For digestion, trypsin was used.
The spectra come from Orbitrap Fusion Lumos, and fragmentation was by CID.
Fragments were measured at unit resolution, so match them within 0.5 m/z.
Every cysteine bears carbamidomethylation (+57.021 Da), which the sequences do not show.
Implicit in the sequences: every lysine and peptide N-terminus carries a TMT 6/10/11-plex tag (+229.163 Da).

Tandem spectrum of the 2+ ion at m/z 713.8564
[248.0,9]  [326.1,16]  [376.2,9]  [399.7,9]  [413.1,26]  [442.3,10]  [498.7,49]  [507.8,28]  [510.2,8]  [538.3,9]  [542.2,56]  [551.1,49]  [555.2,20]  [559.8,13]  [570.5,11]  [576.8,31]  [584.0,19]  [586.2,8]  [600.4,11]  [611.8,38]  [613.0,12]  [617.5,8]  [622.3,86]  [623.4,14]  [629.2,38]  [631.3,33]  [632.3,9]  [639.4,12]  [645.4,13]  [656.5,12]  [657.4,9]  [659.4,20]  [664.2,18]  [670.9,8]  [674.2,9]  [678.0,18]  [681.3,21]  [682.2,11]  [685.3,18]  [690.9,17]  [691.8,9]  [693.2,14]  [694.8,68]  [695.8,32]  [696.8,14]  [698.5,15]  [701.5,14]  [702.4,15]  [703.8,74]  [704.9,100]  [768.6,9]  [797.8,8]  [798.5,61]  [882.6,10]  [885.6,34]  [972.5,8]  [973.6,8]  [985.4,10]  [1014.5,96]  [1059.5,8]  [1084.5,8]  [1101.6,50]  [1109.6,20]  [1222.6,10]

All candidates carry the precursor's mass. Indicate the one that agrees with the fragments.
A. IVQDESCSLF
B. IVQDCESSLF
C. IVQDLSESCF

C

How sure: 99%
Peak identities: y2 326.1 | y3 413.1 | b2 442.3 | y4 542.2 | b3 570.5 | y5 629.2 | b4 685.3 | parent-H2O²⁺ 704.9 | b5 798.5 | b6 885.6 | y8 985.4 | b7 1014.5 | y9 1084.5 | b8 1101.6